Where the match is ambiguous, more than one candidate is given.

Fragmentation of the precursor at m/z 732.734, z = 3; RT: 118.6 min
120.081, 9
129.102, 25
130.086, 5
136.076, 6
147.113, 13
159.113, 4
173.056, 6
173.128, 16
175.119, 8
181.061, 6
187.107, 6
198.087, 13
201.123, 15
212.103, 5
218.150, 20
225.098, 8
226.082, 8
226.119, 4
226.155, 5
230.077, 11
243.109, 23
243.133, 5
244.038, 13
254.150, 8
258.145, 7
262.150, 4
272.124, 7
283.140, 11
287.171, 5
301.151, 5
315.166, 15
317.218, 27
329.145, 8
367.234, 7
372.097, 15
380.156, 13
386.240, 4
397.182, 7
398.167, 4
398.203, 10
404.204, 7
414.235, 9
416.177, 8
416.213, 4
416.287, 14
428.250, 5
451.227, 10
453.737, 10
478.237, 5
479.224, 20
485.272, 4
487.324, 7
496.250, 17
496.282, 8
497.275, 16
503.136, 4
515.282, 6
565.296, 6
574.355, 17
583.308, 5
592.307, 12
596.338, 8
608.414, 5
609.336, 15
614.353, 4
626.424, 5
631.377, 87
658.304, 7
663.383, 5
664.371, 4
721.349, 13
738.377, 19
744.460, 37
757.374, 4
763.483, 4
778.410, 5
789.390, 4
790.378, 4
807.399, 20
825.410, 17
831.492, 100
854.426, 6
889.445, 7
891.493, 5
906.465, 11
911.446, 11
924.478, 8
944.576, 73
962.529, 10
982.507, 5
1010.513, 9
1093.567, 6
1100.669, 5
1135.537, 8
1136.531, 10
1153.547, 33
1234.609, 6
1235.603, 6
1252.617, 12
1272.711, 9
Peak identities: y1 at 147.11, y2 at 218.15, y3 at 317.22, y3^2 at 159.11, y4 at 416.29, y5 at 487.32, y6 at 574.36, y7 at 631.38, y8 at 744.46, y9 at 831.49, y10 at 944.58, y12 at 1100.67, y14 at 1272.71, b2 at 243.11, b4 at 397.18, b5 at 496.25, b6 at 609.34, b7 at 738.38, b8 at 825.41, b9 at 924.48, b12 at 1153.55, b13 at 1252.62, y1-18 at 129.10, y1-17 at 130.09, y2-17 at 201.12, y7-17 at 614.35, b2-18 at 225.10, b2-17 at 226.08, b4-17 at 380.16, b5-18 at 478.24, b5-17 at 479.22, b6-17 at 592.31, b7-17 at 721.35, b8-18 at 807.40, b9-18 at 906.47, b12-18 at 1135.54, b13-18 at 1234.61, int. GD at 173.06, int. SV at 187.11, int. NP at 212.10, int. GDG at 230.08, int. LE at 243.13, int. PGV at 254.15, int. SIG at 258.15, int. VGD at 272.12, int. GSAV at 315.17, int. VGDG at 329.15, int. PGVL at 367.23, int. PGVLES at 583.31, b12-18 13C at 1136.53, b13-18 13C at 1235.60
Candidate peptides:
1. QNPGVLESVGDGVISIGSAVVAK (prob. 99%)
Chemical formula: C95H162N26O33; Intensity explained: 71%; Bonds covered: 19 of 22; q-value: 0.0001; Protein match: Uncharacterized protein (AXG93_163s1270, A0A176VCA7); Protein's organism: Marchantia polymorpha; Precursor neutral mass: 2195.180 Da

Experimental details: The sample derives from Marchantia polymorpha. The proteins were cleaved with trypsin. Recorded with HCD fragmentation (instrument: Orbitrap Exploris 480).